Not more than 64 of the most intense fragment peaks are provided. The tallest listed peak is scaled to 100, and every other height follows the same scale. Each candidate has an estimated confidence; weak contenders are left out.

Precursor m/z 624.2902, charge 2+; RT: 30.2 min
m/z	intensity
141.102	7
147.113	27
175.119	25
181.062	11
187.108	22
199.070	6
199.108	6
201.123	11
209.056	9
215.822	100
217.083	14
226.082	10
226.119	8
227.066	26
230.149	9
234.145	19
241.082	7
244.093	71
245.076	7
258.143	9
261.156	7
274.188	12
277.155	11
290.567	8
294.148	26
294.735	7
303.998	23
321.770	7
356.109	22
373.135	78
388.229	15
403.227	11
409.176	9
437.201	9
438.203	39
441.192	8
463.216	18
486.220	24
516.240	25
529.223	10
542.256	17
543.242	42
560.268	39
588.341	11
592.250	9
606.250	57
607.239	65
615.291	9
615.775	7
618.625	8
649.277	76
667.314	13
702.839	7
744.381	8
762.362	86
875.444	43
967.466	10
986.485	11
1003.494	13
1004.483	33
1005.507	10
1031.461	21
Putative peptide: DQEILGENDSK - 0.99
Modifications: none
Theoretical neutral mass: 1246.5677 Da
Intensity explained: 41%
Bond coverage: 7 of 10
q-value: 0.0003
From protein: Crystallin beta-gamma domain containing 1 (CRYBG1, A0A3Q1MCW7)
Organism: Bos taurus
Residues whose order the peaks leave open: D1-Q2, G6-E7, N8-D9
Fragment assignments:
| m/z | ion |
|---|---|
| 762.362 | y7 |
| 373.135 | b3 |
| 649.277 | y6 |
| 244.093 | b2 |
| 875.444 | y8 |
| 1004.483 | y9 |
| 147.113 | y1 |
| 227.066 | b2-NH3 |
| 486.220 | b4 |
| 356.109 | b3-NH3 |
| 234.145 | y2 |
| 463.216 | y4 |
| 986.485 | y9-H2O |
| 226.082 | b2-H2O |
| 615.291 | precursor-H2O²⁺ |
| 615.775 | precursor-NH3²⁺ |

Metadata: Taxon: Bos taurus. Recorded for this sample: material: testes parenchyma. Proteolytic enzyme: trypsin. Spectra were recorded on Q Exactive using HCD fragmentation.